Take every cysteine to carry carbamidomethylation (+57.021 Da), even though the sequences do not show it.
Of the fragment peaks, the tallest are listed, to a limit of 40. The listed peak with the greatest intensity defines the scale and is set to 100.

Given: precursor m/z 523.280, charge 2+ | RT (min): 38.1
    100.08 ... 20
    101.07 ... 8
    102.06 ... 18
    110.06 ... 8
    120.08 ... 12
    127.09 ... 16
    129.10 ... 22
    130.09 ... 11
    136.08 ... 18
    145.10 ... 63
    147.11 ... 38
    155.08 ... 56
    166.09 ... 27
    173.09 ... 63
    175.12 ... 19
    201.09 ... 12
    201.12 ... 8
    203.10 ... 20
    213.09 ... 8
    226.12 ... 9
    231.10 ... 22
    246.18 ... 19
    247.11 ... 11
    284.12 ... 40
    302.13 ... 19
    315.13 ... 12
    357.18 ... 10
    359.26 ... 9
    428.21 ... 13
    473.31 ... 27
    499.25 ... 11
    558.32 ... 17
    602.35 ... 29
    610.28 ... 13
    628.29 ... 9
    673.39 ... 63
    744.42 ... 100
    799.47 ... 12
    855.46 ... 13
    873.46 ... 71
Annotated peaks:
102.06 imm(E)
129.10 y(1)-18
130.09 y(1)-17
145.10 a(2)
147.11 y(1)
155.08 b(2)-18
173.09 b(2)
201.09 int. EA
203.10 int. TE-28
213.09 int. TE-18
231.10 int. TE
246.18 y(2)
284.12 b(3)-18
302.13 b(3)
315.13 int. AEN
357.18 int. ENL
359.26 y(3)
428.21 int. AENL
473.31 y(4)
602.35 y(5)
673.39 y(6)
744.42 y(7)
855.46 y(8)-18
873.46 y(8)
Candidate: ATEAAENLVK - confident, 99%
Modified residues: none
Chemical formula: C44H76N12O17
Theoretical neutral mass: 1044.5451 Da
Matched intensity: 78%
Backbone bonds with an ion: 8 of 9
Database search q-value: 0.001
Source protein: Polycystic kidney disease protein 1-like 1 (PKD1L1, A0A2B4SPA5)
Position in protein: 1392-1401
Organism: Stylophora pistillata

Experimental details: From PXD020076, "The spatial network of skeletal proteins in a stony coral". organism=Stylophora pistillata. Sample conditions: material: skeleton (cleaned skeletal powder); treatment: BS3 cross-linking; extract: EDTA-insoluble skeletal organic matrix. The protease used was trypsin. Which instrument? Q Exactive HF.